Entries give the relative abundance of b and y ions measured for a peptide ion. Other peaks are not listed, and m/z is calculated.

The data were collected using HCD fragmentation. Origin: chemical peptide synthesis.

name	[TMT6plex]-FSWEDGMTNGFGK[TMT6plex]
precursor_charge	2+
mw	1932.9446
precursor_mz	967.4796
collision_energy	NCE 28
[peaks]
1040.540  100 <y8>
894.419  97 <b5>
377.239  48 <b1>
464.271  39 <b2>
433.297  35 <y2>
852.478  34 <y6>
637.387  33 <y4>
1155.567  31 <y9>
376.276  30 <y1>
779.393  28 <b4>
751.430  26 <y5>
1557.720  25 <y12>
1082.481  21 <b7>
1284.609  20 <y10>
650.350  19 <b3>
951.441  18 <b6>
1470.688  16 <y11>
1297.572  15 <b9>
1354.594  15 <b10>
1558.683  15 <b12>
580.366  14 <y3>
1183.529  13 <b8>
1501.662  11 <b11>
983.518  7 <y7>

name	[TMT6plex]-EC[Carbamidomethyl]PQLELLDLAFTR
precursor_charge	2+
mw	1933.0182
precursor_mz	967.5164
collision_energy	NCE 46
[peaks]
359.213  100 <b1>
607.356  100 <y5>
519.243  82 <b2>
175.119  67 <y1>
744.355  60 <b4>
986.481  31 <b6>
857.439  19 <b5>
276.167  17 <y2>
494.272  14 <y4>
423.235  13 <y3>
616.296  9 <b3>
722.383  8 <y6>
948.551  8 <y8>
1099.566  6 <b7>
835.467  5 <y7>
1327.677  4 <b9>
1077.594  3 <y9>
1190.678  3 <y10>
1415.789  3 <y12>
539.301  1 <y9++>
1318.737  1 <y11>

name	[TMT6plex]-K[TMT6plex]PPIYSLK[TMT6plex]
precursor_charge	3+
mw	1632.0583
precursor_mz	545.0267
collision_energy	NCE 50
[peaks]
376.276  100 <y1>
576.392  70 <y3>
739.455  67 <y4>
587.428  60 <b1>
294.218  56 <b1++>
342.744  50 <b2++>
489.360  42 <y2>
447.812  22 <b4++>
949.592  17 <y6>
1046.645  15 <y7>
852.539  13 <y5>
529.344  10 <b5++>
391.270  6 <b3++>
684.481  5 <b2>
523.826  2 <y7++>
572.860  2 <b6++>
894.618  2 <b4>
1057.681  2 <b5>

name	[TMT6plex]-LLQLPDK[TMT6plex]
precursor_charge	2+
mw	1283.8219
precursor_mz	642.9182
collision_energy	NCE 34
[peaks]
588.355  100 <y3>
376.276  68 <y1>
584.397  58 <b3>
697.481  53 <b4>
343.254  49 <b1>
456.338  36 <b2>
701.440  26 <y4>
909.561  23 <b6>
942.582  23 <y6>
829.498  18 <y5>
491.303  3 <y2>

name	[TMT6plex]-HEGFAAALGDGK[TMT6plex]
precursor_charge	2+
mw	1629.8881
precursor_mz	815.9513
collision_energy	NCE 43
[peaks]
433.297  100 <y2>
367.229  61 <b1>
496.272  42 <b2>
700.362  38 <b4>
771.399  34 <b5>
842.436  28 <b6>
553.293  26 <b3>
605.346  26 <y4>
376.276  21 <y1>
718.430  16 <y5>
913.473  16 <b7>
548.324  11 <y3>
789.467  11 <y6>
860.504  8 <y7>
931.541  8 <y8>
1026.557  4 <b8>
1135.631  3 <y10>

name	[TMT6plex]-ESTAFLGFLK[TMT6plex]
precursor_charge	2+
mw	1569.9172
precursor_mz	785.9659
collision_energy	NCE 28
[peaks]
376.276  100 <y1>
693.450  98 <y4>
765.398  80 <b5>
359.213  66 <b1>
878.482  62 <b6>
618.330  57 <b4>
806.534  51 <y5>
489.360  44 <y2>
547.292  34 <b3>
953.602  30 <y6>
446.245  28 <b2>
1212.719  28 <y9>
1082.572  25 <b8>
636.428  24 <y3>
1195.656  24 <b9>
935.504  22 <b7>
1024.639  18 <y7>
1125.687  12 <y8>

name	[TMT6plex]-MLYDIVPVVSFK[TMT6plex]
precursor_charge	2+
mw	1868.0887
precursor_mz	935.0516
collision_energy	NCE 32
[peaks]
905.566  100 <y6>
964.538  70 <b6>
752.385  63 <b4>
865.469  45 <b5>
474.295  25 <b2>
610.376  25 <y3>
361.211  23 <b1>
1004.634  22 <y7>
1117.718  21 <y8>
376.276  15 <y1>
637.358  14 <b3>
709.445  13 <y4>
1395.808  13 <y10>
523.344  11 <y2>
1232.745  11 <y9>
1508.893  8 <y11>
1160.659  6 <b8>
1259.727  6 <b9>
808.513  3 <y5>
1061.590  2 <b7>
1346.759  2 <b10>

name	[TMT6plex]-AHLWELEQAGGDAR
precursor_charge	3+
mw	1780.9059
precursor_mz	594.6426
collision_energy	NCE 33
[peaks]
433.740  100 <b5++>
246.156  49 <y2>
551.350  41 <b3>
438.266  34 <b2>
546.263  31 <y6>
369.218  30 <b4++>
475.226  28 <y5>
490.282  24 <b6++>
674.322  23 <y7>
803.364  20 <y8>
554.803  16 <b7++>
866.472  12 <b5>
916.448  11 <y9>
737.430  10 <b4>
1045.491  7 <y10>
618.832  6 <b8++>
175.119  5 <y1>
276.179  5 <b3++>
301.207  5 <b1>
418.204  3 <y4>
979.556  3 <b6>
1108.599  3 <b7>
219.637  2 <b2++>
654.351  2 <b9++>
361.183  1 <y3>
1231.570  1 <y11>